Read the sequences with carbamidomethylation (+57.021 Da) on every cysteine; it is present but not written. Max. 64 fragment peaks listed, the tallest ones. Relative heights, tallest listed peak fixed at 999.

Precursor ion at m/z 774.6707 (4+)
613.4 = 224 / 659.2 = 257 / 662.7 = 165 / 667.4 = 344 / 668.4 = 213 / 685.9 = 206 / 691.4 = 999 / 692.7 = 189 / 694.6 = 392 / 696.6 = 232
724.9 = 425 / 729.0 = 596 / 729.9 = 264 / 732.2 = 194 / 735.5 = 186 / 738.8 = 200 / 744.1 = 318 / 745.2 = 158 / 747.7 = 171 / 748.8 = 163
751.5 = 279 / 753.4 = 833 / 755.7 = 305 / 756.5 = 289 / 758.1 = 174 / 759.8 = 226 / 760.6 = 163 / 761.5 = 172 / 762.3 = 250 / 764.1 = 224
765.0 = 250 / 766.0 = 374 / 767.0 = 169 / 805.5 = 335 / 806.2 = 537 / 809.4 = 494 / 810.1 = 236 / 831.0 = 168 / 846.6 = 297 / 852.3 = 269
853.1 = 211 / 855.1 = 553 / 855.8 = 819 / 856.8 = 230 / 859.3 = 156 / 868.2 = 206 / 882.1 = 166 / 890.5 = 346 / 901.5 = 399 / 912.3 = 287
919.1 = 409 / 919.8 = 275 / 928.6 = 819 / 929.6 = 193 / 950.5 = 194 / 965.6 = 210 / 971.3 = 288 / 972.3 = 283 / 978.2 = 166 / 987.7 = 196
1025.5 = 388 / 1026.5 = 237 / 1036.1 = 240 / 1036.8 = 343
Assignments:
y13++ 732.2
y14++ 805.5
y15++ 855.1
y16++ 919.1
y17++ 987.7
y18++ 1036.1
y19+++ 729.0
b8 912.3
b9 1025.5
b13++ 744.1
b15++ 882.1
y6 or b12++ 694.6
b9 isotope 1026.5
Sequence: SPEDLEKLLPHKVFEGNRPTNSIVFTK
How sure: 99%
Modifications: none | Chemical formula: C140H223N37O42 | Error: +2.8 ppm | Share of listed intensity explained: 22% | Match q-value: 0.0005 | Source protein: Glucose-6-phosphate isomerase (Gpi, P06745) | Position in protein: 455-481 | Species: Mus musculus | Residues the ladder does not order: S1-L8, G16-K27

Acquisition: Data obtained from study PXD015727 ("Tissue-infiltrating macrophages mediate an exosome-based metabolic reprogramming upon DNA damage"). The sample is from Mus musculus. Conditions of this sample: run type: fraction series; material: bone marrow-derived macrophage conditioned medium; medium: serum-free medium; time: 24 hours culture; extract: SDS-PAGE gel slices, in-gel trypsin digest. Protein cleavage by trypsin. Acquisition was done on LTQ Orbitrap. Fragment masses are of low resolution, good to about 0.5 m/z.